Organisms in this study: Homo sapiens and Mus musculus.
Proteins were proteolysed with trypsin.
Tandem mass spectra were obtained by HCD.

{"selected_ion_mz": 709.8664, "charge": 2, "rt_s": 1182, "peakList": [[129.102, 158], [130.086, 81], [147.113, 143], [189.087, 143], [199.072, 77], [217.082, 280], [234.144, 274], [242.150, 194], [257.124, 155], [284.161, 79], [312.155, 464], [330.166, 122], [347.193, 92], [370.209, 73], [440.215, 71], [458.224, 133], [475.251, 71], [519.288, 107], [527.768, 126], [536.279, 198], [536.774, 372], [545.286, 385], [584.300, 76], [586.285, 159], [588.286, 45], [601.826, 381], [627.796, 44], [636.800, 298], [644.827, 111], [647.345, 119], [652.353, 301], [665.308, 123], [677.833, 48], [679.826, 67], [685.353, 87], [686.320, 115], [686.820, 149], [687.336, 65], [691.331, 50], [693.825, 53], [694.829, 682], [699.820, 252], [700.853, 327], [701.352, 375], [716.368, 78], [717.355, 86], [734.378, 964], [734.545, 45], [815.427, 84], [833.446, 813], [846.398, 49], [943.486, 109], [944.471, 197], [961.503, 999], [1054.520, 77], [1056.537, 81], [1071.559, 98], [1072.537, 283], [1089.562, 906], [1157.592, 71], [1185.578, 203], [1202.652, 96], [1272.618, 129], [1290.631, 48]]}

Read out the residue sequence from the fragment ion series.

The precursor is at m/z 709.8664, its charge is 2+, and its neutral mass is 1417.718 Da.

y series, C-terminal end first, starting from the mass of water plus a proton (19.018):
y1 147.113: +128.095 = K
y2 234.144: +87.031 = S
y4 519.288: +285.144 = maybe E + R, or V + W; order not shown
y5 647.345: +128.057 = Q
y6 734.378: +87.033 = S
y7 833.446: +99.068 = V
y8 961.503: +128.057 = Q
y9 1089.562: +128.059 = Q
y10 1202.652: +113.090 = L/I
Interval from the last y ion to the full peptide (MH+): 216.07 = maybe D + T, or E + S; order not shown

b ladder, starting at 1.007 for a proton, read from the N-terminus:
b2 217.082: +216.075 = maybe D + T, or E + S; order not shown
b3 330.166: +113.084 = L/I
b4 458.224: +128.058 = Q
b5 586.285: +128.061 = Q
b6 685.353: +99.068 = V
b? 1056.537: +371.184 = a gap of unknown composition
b? 1185.578: +129.041 = E
b? 1272.618: +87.040 = S
Last b ion to MH+ minus water: 128.10 = K

The complement of y 519.288 lies 156.09 from b 1056.537: R

Result: <gap 216.075>LQQVSQRESK, incomplete where a mass is shown. L = Leu or Ile.

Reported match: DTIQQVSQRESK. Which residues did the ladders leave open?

DT weighs 216.075, for the gap of 216.075.
Whole peptide: calculated 1417.716 Da, measured 1417.718.

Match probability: 99%
Fragment assignments: 147.113 y1; 234.144 y2; 519.288 y4; 647.345 y5; 734.378 y6; 833.446 y7; 961.503 y8; 1089.562 y9; 545.286 y9^2; 1202.652 y10; 601.826 y10^2; 652.353 y11^2; 217.082 b2; 330.166 b3; 458.224 b4; 586.285 b5; 685.353 b6; 1056.537 b9; 1185.578 b10; 1272.618 b11; 129.102 y1-H2O; 130.086 y1-NH3; 716.368 y6-H2O; 717.355 y6-NH3; 943.486 y8-H2O; 944.471 y8-NH3; 1071.559 y9-H2O; 1072.537 y9-NH3; 536.279 y9-H2O^2; 536.774 y9-NH3^2; 199.072 b2-H2O; 312.155 b3-H2O; 440.215 b4-H2O; 189.087 a2; 1157.592 a10; 700.853 p-H2O^2; 701.352 p-NH3^2; 242.150 int(IQ); 257.124 int(QQ); 370.209 int(IQQ)